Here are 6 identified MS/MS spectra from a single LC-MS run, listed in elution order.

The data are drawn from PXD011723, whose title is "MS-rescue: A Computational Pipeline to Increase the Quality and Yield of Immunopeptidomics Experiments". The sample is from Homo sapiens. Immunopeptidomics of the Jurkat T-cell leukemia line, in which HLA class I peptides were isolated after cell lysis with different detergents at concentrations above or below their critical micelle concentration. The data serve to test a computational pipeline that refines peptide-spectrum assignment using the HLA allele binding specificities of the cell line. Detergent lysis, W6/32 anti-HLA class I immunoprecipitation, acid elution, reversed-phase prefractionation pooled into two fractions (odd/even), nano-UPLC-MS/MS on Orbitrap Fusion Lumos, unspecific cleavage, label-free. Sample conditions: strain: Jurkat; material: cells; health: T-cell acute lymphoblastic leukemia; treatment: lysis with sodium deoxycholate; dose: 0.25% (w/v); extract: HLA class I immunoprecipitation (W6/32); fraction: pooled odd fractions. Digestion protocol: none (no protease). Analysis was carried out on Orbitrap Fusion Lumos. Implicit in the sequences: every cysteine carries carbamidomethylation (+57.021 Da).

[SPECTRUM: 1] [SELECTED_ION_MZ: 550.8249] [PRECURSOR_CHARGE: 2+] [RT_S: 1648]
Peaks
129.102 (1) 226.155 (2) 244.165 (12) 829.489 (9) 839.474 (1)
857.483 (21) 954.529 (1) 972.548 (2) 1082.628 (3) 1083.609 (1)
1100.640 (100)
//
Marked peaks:
  244.165 y2 +PK
  972.548 y9
  857.483 b8
  954.529 b9 +P
  129.102 y1-H2O
  226.155 y2-H2O
  839.474 b8-H2O
  829.489 a8
  1100.640 precursor
Assignment: KTRDGLSVPK
Confidence in the match: 0.90

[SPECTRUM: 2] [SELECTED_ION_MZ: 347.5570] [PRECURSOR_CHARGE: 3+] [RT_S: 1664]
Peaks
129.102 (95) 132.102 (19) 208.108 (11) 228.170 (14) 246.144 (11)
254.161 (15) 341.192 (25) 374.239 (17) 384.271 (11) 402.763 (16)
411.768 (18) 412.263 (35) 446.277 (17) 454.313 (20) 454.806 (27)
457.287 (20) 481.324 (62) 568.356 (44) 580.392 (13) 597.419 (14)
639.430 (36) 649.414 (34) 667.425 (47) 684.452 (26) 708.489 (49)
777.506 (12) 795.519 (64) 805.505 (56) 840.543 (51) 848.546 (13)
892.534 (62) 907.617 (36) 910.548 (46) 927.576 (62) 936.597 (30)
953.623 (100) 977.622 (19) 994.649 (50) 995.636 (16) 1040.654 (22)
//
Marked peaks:
  132.102 y1 +L
  246.144 y2 +N
  374.239 y3 +K
  953.623 y8
  341.192 b3 +SPR
  568.356 b5 +VK
  667.425 b6 +V
  795.519 b7 +K
  936.597 y8-NH3
  649.414 b6-H2O
  777.506 b7-H2O
  892.534 b8-NH3
  446.277 b8-H2O++
  639.430 a6
  1040.654 precursor
  384.271 int(RVK)
  481.324 int(PRVK)
  580.392 int(PRVKV)
  708.489 int(PRVKVK)
Assignment: SPRVKVKNL
Confidence in the match: 0.98

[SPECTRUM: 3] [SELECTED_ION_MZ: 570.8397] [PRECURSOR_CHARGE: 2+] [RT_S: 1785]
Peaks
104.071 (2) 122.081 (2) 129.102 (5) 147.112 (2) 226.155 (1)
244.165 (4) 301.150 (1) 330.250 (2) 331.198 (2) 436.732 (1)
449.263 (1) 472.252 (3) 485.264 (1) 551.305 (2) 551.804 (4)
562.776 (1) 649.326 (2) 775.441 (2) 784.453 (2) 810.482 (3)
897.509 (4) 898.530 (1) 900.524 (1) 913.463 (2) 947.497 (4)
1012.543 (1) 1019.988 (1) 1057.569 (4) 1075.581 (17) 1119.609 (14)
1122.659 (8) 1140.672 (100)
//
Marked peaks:
  147.112 y1 +K
  244.165 y2 +P
  331.198 y3 +S
  784.453 y7
  472.252 b4
  810.482 b7 +LPK
  897.509 b8 +S
  449.263 b8++
  129.102 y1-H2O
  226.155 y2-H2O
  1140.672 precursor
Assignment: RTVDLPKSPK
Confidence in the match: 0.90

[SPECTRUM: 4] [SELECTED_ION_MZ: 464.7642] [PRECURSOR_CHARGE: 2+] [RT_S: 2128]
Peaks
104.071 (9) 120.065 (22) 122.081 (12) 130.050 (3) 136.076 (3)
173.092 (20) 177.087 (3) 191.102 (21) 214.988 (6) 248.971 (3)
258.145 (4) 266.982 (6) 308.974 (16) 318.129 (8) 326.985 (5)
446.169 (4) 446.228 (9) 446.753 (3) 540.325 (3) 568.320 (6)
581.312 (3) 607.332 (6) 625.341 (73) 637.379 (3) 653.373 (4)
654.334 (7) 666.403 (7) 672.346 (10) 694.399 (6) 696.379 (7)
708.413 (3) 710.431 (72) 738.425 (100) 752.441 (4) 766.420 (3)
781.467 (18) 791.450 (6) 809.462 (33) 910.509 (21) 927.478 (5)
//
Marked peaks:
  120.065 y1 +T
  191.102 y2 +A
  568.320 b6
  625.341 b7 +G
  738.425 b8 +I
  809.462 b9 +A
  173.092 y2-H2O
  607.332 b7-H2O
  791.450 b9-H2O
  540.325 a6
  710.431 a8
  781.467 a9
Assignment: TPRGGVGIAT
Confidence in the match: 0.90

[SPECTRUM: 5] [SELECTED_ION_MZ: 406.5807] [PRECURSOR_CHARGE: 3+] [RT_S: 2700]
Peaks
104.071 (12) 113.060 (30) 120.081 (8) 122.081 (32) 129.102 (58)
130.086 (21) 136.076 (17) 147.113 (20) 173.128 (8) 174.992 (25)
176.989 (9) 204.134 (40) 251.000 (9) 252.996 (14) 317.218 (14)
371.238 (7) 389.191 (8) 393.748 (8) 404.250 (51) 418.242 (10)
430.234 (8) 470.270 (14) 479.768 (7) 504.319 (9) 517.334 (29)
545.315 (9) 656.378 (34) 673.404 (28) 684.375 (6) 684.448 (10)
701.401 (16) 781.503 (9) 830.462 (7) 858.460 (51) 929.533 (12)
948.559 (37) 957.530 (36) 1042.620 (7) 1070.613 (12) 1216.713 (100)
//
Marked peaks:
  147.113 y1 +K
  204.134 y2 +G
  317.218 y3 +I
  404.250 y4 +S
  517.334 y5 +L
  545.315 y10++
  701.401 b6
  129.102 y1-H2O
  130.086 y1-NH3
  684.375 b6-NH3
  673.404 a6
Assignment: KMKEALLSIGK
Confidence in the match: 0.99

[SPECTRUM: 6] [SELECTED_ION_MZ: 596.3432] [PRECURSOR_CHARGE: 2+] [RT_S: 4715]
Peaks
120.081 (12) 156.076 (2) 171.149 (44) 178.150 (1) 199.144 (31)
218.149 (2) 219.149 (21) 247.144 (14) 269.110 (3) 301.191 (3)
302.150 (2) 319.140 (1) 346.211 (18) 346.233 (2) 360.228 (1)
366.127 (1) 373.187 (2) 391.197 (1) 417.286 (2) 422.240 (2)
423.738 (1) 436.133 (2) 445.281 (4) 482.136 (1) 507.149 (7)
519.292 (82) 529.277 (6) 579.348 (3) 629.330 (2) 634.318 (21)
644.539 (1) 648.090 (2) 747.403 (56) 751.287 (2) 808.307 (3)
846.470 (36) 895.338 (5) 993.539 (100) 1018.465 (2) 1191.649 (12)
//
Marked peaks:
  218.149 y2 +AK
  422.240 y4 +GF
  519.292 y5 +P
  634.318 y6 +D
  747.403 y7 +I
  846.470 y8 +V
  423.738 y8++
  993.539 y9 +F
  199.144 b2 +VV
  346.211 b3 +F
  445.281 b4 +V
  171.149 a2
  417.286 a4
  219.149 int(VF-CO)
  247.144 int(VF)
  302.150 int(PGF)
  360.228 int(FVI)
  373.187 int(PGFA)
  120.081 immonium F
Assignment: VVFVIDPGFAK
Confidence in the match: 0.99